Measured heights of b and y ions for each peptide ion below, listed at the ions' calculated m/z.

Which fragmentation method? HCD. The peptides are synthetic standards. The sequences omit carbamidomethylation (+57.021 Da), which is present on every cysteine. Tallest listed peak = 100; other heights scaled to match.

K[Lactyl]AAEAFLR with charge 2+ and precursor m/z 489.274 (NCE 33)
(175.119 22%) (y1); (272.160 14%) (b2); (288.203 5%) (y2); (318.179 1%) (y5^2+); (343.198 15%) (b3)
(389.216 2%) (y7^2+); (435.271 6%) (y3); (472.240 3%) (b4); (506.309 25%) (y4); (635.351 21%) (y5)
(706.388 100%) (y6); (777.425 63%) (y7)

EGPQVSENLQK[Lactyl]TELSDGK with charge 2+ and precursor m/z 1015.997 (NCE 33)
(147.113 35%) (y1); (204.134 30%) (y2); (319.161 42%) (y3); (406.193 30%) (y4); (412.183 41%) (b4)
(519.277 43%) (y5); (648.320 47%) (y6); (749.368 74%) (y7); (949.484 63%) (y8); (1190.626 41%) (y10)
(1304.669 47%) (y11); (1520.744 100%) (y13)

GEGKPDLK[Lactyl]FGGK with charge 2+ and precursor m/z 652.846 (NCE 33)
(147.113 8%) (y1); (187.071 4%) (b2); (204.134 4%) (y2); (244.093 1%) (b3); (261.156 9%) (y3)
(372.188 2%) (b4); (408.224 19%) (y4); (467.256 9%) (y8^2+); (469.241 1%) (b5); (531.303 4%) (y9^2+)
(559.814 5%) (y10^2+); (584.267 1%) (b6); (608.340 9%) (y5); (624.335 1%) (y11^2+); (697.352 2%) (b7)
(721.424 12%) (y6); (836.451 7%) (y7); (897.468 3%) (b8); (933.504 100%) (y8); (1044.536 1%) (b9)
(1101.557 1%) (b10); (1118.620 5%) (y10); (1158.579 1%) (b11)

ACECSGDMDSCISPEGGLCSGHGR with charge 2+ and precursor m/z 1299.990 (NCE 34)
(175.119 40%) (y1); (232.075 15%) (b2); (232.140 29%) (y2); (361.118 20%) (b3); (369.199 15%) (y3)
(513.253 28%) (y5); (673.283 23%) (y6); (843.389 18%) (y8); (900.410 37%) (y9); (1126.506 100%) (y11)
(1213.538 69%) (y12)

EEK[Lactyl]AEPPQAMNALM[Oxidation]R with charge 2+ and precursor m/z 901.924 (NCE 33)
(175.119 15%) (y1); (259.092 5%) (b2); (322.154 3%) (y2); (435.238 2%) (y3); (459.209 39%) (b3)
(506.276 4%) (y4); (524.257 15%) (y9^2+); (530.246 11%) (b4); (572.784 65%) (y10^2+); (620.318 7%) (y5)
(659.288 5%) (b5); (751.359 7%) (y6); (822.396 11%) (y7); (950.455 4%) (y8); (1047.507 13%) (y9)
(1144.560 100%) (y10); (1273.603 14%) (y11); (1344.640 9%) (y12)

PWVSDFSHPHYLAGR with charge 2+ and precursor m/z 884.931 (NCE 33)
(175.119 10%) (y1); (232.140 5%) (y2); (284.139 74%) (b2); (303.178 9%) (y3); (383.208 14%) (b3)
(416.262 11%) (y4); (470.240 3%) (b4); (475.751 3%) (y8^2+); (579.325 11%) (y5); (585.267 11%) (b5)
(592.802 5%) (y10^2+); (650.315 2%) (y11^2+); (677.304 1%) (b11^2+); (693.831 6%) (y12^2+); (716.384 7%) (y6)
(732.335 2%) (b6); (743.365 11%) (y13^2+); (813.437 100%) (y7); (819.367 2%) (b7); (836.405 9%) (y14^2+)
(950.495 18%) (y8); (956.426 10%) (b8); (1037.528 26%) (y9); (1053.479 2%) (b9); (1184.596 27%) (y10)
(1190.538 3%) (b10); (1299.623 17%) (y11); (1353.601 5%) (b11); (1386.655 45%) (y12); (1485.723 26%) (y13)
(1671.803 3%) (y14)

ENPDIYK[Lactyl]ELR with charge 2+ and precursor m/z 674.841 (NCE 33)
(175.119 29%) (y1); (244.093 14%) (b2); (288.203 18%) (y2); (341.146 8%) (b3); (390.716 2%) (y5^2+)
(417.246 14%) (y3); (447.258 1%) (y6^2+); (456.173 1%) (b4); (553.298 44%) (y8^2+); (617.362 37%) (y4)
(780.425 100%) (y5); (893.509 49%) (y6); (1008.536 47%) (y7); (1105.589 79%) (y8)

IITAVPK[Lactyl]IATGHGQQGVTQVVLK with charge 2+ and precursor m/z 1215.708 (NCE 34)
(147.113 40%) (y1); (227.175 94%) (b2); (260.197 32%) (y2); (328.223 58%) (b3); (359.265 26%) (y3)
(399.260 85%) (b4); (967.047 96%) (y18^2+); (1293.727 39%) (y12); (1933.087 100%) (y18)

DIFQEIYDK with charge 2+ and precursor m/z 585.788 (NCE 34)
(147.113 37%) (y1); (229.118 66%) (b2); (262.140 41%) (y2); (376.187 7%) (b3); (425.203 79%) (y3)
(471.732 5%) (y7^2+); (538.287 40%) (y4); (633.288 7%) (b5); (667.330 62%) (y5); (795.388 41%) (y6)
(942.457 100%) (y7)

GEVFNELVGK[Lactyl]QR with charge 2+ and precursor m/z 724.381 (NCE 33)
(175.119 13%) (y1); (187.071 34%) (b2); (286.140 26%) (b3); (303.178 14%) (y2); (433.208 2%) (b4)
(503.294 10%) (y3); (547.251 1%) (b5); (560.315 100%) (y4); (581.814 1%) (y9^2+); (659.383 74%) (y5)
(676.294 4%) (b6); (772.468 61%) (y6); (789.378 2%) (b7); (901.510 37%) (y7); (1015.553 64%) (y8)
(1145.584 5%) (b10); (1162.621 43%) (y9); (1261.690 5%) (y10)

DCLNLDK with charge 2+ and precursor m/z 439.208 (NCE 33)
(147.113 52%) (y1); (262.140 91%) (y2); (276.065 62%) (b2); (375.224 53%) (y3); (381.694 3%) (y6^2+)
(389.149 3%) (b3); (489.267 86%) (y4); (503.192 3%) (b4); (602.351 100%) (y5); (616.276 2%) (b5)
(762.381 3%) (y6)